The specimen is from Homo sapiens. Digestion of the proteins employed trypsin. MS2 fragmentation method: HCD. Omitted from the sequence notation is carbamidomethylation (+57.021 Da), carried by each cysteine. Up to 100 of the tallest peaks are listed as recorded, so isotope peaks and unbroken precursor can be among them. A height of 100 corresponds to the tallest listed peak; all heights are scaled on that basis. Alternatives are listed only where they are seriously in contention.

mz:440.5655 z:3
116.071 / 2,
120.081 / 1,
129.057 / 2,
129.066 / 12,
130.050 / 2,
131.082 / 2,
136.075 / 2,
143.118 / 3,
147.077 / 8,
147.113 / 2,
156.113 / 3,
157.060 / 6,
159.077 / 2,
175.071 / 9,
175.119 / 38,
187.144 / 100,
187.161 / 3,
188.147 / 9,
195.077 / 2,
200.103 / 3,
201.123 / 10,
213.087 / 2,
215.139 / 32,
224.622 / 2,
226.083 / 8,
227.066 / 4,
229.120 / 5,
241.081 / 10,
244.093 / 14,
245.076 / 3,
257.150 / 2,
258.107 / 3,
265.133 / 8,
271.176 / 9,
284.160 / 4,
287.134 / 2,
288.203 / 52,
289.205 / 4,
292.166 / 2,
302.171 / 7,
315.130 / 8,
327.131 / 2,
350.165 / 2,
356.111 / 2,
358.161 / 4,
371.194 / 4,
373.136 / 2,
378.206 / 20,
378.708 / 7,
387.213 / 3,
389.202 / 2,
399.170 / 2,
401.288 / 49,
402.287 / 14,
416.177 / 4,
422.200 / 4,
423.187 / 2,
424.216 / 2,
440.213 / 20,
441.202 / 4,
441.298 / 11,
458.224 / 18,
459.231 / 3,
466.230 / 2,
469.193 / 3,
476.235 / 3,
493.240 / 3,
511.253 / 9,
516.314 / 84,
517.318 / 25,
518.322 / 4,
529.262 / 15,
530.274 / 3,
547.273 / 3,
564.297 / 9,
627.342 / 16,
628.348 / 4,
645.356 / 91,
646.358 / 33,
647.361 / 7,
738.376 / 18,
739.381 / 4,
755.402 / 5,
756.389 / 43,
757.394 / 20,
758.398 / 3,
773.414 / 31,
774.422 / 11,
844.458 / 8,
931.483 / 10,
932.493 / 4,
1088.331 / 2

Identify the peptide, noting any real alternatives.
TLSSSAQEDIIR, high

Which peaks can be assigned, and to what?
175.119 y1 | 288.203 y2 | 401.288 y3 | 516.314 y4 | 645.356 y5 | 773.414 y6 | 387.213 y6++ | 844.458 y7 | 931.483 y8 | 215.139 b2 | 302.171 b3 | 389.202 b4 | 476.235 b5 | 547.273 b6 | 271.176 y2-NH3 | 627.342 y5-H2O | 755.402 y6-H2O | 756.389 y6-NH3 | 378.206 y6-H2O++ | 284.160 b3-H2O | 371.194 b4-H2O | 458.224 b5-H2O | 529.262 b6-H2O | 187.144 a2 | 131.082 internal SA-CO | 147.077 internal SS-CO | 157.060 internal SS-H2O | 159.077 internal SA | 175.071 internal SS | 200.103 internal AQ | 201.123 internal LS | 227.066 internal ED-H2O | 229.120 internal DI | 245.076 internal ED | 258.107 internal QE | 287.134 internal SAQ | 358.161 internal EDI | 373.136 internal QED | 416.177 internal SAQE | 188.147 a2 13C | 289.205 y2 13C | 378.708 y6-H2O++ 13C | 402.287 y3 13C | 459.231 b5-H2O 13C | 517.318 y4 13C | 518.322 y4 13C2 | 628.348 y5-H2O 13C | 646.358 y5 13C | 647.361 y5 13C2 | 757.394 y6-NH3 13C | 758.398 y6-NH3 13C2 | 774.422 y6 13C | 932.493 y8 13C

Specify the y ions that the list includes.
y1, y2, y3, y4, y5, y6, y7 and y8.

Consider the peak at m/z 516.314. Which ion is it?
m/z 516.314 is identified as y4, representing the last 4 residues (DIIR), charge 1+.

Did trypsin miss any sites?
None present.

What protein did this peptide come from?
SH2 domain-containing protein 4A (SH2D4A, Q9H788), residues 313 to 324.